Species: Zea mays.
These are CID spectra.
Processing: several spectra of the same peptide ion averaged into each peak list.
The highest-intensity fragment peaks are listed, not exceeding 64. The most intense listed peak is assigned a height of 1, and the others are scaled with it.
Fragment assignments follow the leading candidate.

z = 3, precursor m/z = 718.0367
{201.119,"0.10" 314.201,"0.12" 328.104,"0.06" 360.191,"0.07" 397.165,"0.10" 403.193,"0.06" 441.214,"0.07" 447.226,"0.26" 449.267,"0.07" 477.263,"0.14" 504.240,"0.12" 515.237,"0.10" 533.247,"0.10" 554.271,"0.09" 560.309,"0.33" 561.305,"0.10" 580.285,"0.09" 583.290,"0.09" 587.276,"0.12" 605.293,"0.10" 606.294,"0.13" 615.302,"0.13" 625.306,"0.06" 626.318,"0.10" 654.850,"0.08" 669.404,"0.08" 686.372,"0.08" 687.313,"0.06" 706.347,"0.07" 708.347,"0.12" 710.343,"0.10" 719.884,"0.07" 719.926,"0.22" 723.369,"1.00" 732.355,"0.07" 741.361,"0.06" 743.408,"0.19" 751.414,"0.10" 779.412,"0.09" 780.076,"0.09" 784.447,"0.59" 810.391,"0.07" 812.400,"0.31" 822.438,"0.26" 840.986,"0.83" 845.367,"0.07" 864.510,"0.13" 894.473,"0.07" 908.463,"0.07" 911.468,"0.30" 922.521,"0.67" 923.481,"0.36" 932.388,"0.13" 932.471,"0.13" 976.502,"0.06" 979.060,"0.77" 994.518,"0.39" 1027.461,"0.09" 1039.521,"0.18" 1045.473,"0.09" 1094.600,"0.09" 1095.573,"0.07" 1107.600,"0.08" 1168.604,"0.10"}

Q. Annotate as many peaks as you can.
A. 201.119 = b(2) | 328.104 = internal PDD | 360.191 = y(3) | 403.193 = b(4) | 447.226 = y(4) | 477.263 = internal TVYL | 504.240 = b(5) | 554.271 = internal PDDLL | 560.309 = y(5) | 561.305 = y(5) iso1 | 587.276 = b(6)-H2O | 605.293 = b(6) | 625.306 = internal PDDLLA | 706.347 = y(6)-NH3 | 723.369 = y(6) | 822.438 = y(7) | 923.481 = y(8) | 932.388 = b(9) | 994.518 = y(9) | 1027.461 = b(10)-H2O | 1045.473 = b(10) | 1107.600 = y(10)

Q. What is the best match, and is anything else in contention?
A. TVMATTPDDLLATVYLSANR [99%]

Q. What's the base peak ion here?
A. You are looking at y(6) at m/z 723.369, which corresponds to the last 6 residues (YLSANR), charge 1+.